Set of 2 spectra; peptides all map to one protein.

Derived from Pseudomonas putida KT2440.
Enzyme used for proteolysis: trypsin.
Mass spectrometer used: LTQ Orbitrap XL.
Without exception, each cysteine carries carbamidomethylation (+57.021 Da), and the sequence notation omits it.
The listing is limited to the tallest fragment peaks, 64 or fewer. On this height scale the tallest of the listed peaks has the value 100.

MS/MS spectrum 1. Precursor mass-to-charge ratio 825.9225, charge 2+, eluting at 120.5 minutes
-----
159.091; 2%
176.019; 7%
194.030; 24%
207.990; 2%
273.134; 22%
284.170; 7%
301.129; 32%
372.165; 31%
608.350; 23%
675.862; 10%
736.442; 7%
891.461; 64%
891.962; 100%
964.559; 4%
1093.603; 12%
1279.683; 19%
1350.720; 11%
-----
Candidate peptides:
#1 NWAWEEVKPQVHK, probability 0.99
Matched peaks:
- 159.091: immonium W
- 273.134: a2
- 284.170: y2
- 301.129: b2
- 372.165: b3
- 608.350: y5
- 675.862: y11^2
- 736.442: y6
- 964.559: y8
- 1093.603: y9
- 1279.683: y10
- 1350.720: y11

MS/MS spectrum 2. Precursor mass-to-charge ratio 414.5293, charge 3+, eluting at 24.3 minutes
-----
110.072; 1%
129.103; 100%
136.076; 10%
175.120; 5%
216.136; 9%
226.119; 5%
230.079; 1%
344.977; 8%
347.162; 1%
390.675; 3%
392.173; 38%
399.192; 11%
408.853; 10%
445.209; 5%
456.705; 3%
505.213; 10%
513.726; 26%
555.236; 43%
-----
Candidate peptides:
#1 SKNDNKYGCR, probability 0.99
Matched peaks:
- 136.076: immonium Y
- 175.120: y1
- 216.136: b2
- 230.079: ND internal
- 390.675: y6-NH3^2
- 392.173: y3
- 399.192: y6^2
- 408.853: precursor-NH3^3
- 445.209: b4
- 456.705: y7^2
- 505.213: y8-NH3^2
- 513.726: y8^2
- 555.236: y4

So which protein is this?
Adenosylhomocysteinase (ahcY, A5WA09).

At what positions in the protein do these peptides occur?
SKNDNKYGCR (195-204), NWAWEEVKPQVHK (336-348).

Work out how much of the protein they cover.
23 of the 469 residues, or 5%.